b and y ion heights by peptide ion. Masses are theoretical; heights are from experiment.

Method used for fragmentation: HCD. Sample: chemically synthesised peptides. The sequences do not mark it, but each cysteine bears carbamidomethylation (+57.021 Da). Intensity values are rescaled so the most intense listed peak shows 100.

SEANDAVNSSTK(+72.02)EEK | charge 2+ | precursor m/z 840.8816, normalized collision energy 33
147.1128 34 y1
217.0819 67 b2
793.3938 26 y6
880.4258 32 y7
994.4688 100 y8
1093.5371 51 y9
1164.5742 36 y10

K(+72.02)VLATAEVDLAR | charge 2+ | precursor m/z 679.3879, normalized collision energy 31
175.1190 27 y1
246.1561 5 y2
300.1918 65 b2
359.2401 11 y3
413.2758 35 b3
474.2671 37 y4
484.3130 9 b4
573.3355 8 y5
592.3321 1 b11++
656.3978 4 b6
702.3781 13 y6
773.4152 100 y7
874.4629 64 y8
884.5088 1 b8
945.5000 71 y9
1058.5841 100 y10
1157.6525 1 y11

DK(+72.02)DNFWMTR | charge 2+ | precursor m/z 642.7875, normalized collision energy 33
175.1190 29 y1
276.1666 21 y2
316.1503 24 b2
407.2071 32 y3
431.1772 13 b3
545.2202 4 b4
585.2740 1 y8++
593.2864 44 y4
692.2886 7 b5
740.3549 23 y5
854.3978 40 y6
878.3679 1 b6
969.4247 100 y7

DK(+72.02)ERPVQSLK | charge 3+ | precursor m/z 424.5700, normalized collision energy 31
147.1128 38 y1
238.1474 1 y4++
260.1969 7 y2
301.1506 11 b4++
316.1503 12 b2
336.2080 10 y6++
347.2289 12 y3
349.6770 3 b5++
399.2112 4 b6++
414.2585 28 y7++
445.1929 2 b3
463.2405 3 b7++
475.2875 10 y4
478.7798 100 y8++
506.7565 2 b8++
574.3559 5 y5
601.2940 8 b4
671.4086 12 y6
797.4152 3 b6
827.5098 1 y7
925.4738 2 b7
1012.5058 2 b8

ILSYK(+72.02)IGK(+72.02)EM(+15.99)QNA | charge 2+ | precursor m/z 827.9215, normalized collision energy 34
204.0979 31 y2
227.1754 96 b2
314.2074 100 b3
332.1565 23 y3
477.2708 50 b4
479.1919 28 y4
608.2344 6 y5
677.3868 56 b5
790.4709 10 b6
865.3720 8 y7
978.4561 9 y8

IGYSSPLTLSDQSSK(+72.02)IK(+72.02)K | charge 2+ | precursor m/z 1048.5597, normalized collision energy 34
147.1128 24 y1
171.1128 22 b2
334.1761 17 b3
347.2289 81 y2
460.3130 31 y3
660.4291 24 y4
747.4611 27 y5
794.9432 24 y13++
834.4931 45 y6
962.5517 28 y7
1077.5786 31 y8
1164.6107 100 y9
1277.6947 60 y10
1378.7424 62 y11
1588.8793 65 y13

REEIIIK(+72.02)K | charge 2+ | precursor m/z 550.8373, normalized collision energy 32
147.1128 100 y1
286.1510 7 b2
321.1845 2 b5++
347.2289 79 y2
377.7265 3 b6++
415.1936 9 b3
460.3130 10 y3
477.7846 5 b7++
528.2776 21 b4
573.3970 5 y4
641.3617 50 b5
686.4811 3 y5
754.4457 91 b6
815.5237 1 y6
944.5663 1 y7
954.5618 41 b7

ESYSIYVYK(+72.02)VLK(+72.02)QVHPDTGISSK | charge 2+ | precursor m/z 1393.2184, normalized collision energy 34
147.1128 4 y1
217.0819 8 b2
234.1448 5 y2
321.1768 20 y3
380.1452 11 b3
434.2609 3 y4
467.1772 13 b4
491.2824 6 y5
580.2613 8 b5
592.3301 23 y6
707.3570 10 y7
743.3246 6 b6
804.4098 100 y8
842.3931 5 b7
941.4687 35 y9
972.5255 1 y16++
1005.4564 3 b8
1040.5371 15 y10
1168.5957 10 y11
1205.5725 4 b9
1368.7118 21 y12
1481.7958 23 y13
1580.8643 14 y14
1780.9803 11 y15
1944.0437 11 y16

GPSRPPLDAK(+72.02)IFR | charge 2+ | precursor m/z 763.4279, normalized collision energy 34
155.0815 12 b2
175.1190 34 y1
242.1135 7 b3
322.1874 5 y2
398.2146 61 b4
516.2979 3 y8++
546.2958 13 b10++
564.8242 20 y9++
642.8748 5 y10++
706.4246 73 y5
820.4312 64 b8
821.4516 37 y6
891.4683 7 b9
1031.5884 14 y8
1091.5844 14 b10
1128.6411 100 y9
1204.6685 6 b11
1351.7368 4 b12

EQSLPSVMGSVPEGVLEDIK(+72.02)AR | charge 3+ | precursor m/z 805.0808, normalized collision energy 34
175.1190 27 y1
246.1561 4 y2
258.1085 6 b2
345.1405 6 b3
446.2722 10 y3
559.3562 28 y4
649.8512 16 y11++
674.3832 20 y5
741.3777 14 b7
803.4258 29 y6
916.5098 38 y7
1015.5782 4 y8
1072.5997 29 y9
1201.6423 11 y10
1298.6951 100 y11

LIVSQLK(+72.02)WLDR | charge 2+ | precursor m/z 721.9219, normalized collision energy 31
175.1190 53 y1
227.1754 89 b2
290.1459 35 y2
326.2438 23 b3
403.2299 10 y3
413.2758 6 b4
541.3344 5 b5
589.3093 62 y4
608.8379 2 y9++
654.4185 3 b6
789.4254 20 y5
854.5346 2 b7
902.5094 30 y6
1030.5680 16 y7
1117.6000 100 y8
1216.6685 69 y9

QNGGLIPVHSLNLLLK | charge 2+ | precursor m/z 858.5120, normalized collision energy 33
147.1128 23 y1
243.1088 13 b2
260.1969 14 y2
469.2951 7 y8++
470.2358 19 b5
567.3557 10 y10++
800.5240 15 y7
937.5829 14 y8
1133.7041 100 y10